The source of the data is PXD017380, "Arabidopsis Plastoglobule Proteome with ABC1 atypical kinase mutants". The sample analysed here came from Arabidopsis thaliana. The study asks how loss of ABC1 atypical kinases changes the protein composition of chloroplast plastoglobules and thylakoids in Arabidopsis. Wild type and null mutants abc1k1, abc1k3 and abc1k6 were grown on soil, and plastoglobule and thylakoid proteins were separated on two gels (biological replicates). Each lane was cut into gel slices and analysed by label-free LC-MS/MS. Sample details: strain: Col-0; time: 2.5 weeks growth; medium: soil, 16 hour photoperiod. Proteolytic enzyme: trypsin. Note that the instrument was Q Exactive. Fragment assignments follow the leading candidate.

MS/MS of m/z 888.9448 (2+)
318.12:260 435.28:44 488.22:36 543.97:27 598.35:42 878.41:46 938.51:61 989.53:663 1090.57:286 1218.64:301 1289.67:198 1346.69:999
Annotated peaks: 435.28 [y3] | 598.35 [y4] | 989.53 [y7] | 1090.57 [y8] | 1218.64 [y9] | 1289.67 [y10] | 1346.69 [y11] | 318.12 [b3] | 488.22 [b5]
Hits: {"MADIGAQTPFFYIFR": 0.99}
Mods: none | Calculated mass: 1775.8705 Da | Mass error: +2.6 ppm | Share of listed intensity explained: 95% | Backbone bonds with an ion: 8 of 14 | Source protein: NAD(P)H-quinone oxidoreductase subunit H, chloroplastic (ndhH, P56753) | Position in protein: 122-136 | Organism: Arabidopsis thaliana | Termini: one end was not made by the enzyme | Order taken from the database: M1-D3, P9-F11, I13-R15